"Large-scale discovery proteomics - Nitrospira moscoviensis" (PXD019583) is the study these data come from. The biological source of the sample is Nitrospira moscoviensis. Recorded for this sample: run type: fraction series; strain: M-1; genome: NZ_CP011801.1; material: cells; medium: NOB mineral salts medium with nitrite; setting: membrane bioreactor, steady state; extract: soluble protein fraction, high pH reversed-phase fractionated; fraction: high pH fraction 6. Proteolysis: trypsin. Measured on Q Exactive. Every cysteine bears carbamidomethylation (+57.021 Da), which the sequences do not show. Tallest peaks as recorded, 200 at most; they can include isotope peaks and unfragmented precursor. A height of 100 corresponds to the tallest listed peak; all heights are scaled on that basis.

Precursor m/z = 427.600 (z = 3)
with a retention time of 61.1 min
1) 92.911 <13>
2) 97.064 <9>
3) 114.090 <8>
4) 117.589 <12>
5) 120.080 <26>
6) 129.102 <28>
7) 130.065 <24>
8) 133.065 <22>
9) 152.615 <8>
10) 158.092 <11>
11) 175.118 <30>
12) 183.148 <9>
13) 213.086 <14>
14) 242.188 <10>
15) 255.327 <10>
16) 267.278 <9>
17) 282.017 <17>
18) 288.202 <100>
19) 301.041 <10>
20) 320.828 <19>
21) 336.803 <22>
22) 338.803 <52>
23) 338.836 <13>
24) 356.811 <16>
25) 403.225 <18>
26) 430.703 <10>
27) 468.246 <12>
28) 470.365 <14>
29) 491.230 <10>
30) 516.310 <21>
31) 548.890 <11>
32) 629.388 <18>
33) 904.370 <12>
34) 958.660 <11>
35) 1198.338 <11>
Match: LKPDVVLLDIR
Probability: 0.99
Chemical formula: C59H105N15O16
Monoisotopic mass: 1279.7864 Da
Explained intensity: 33%
Taxon: Nitrospira moscoviensis
Neutral mass: 1279.778 Da
Stretches of unproven order: L1-K2, P3-V6
Fragment assignments:
ion	m/z
y1-NH3	158.092
y1	175.118
b2	242.188
y2	288.202
y3	403.225
y4	516.310
y5	629.388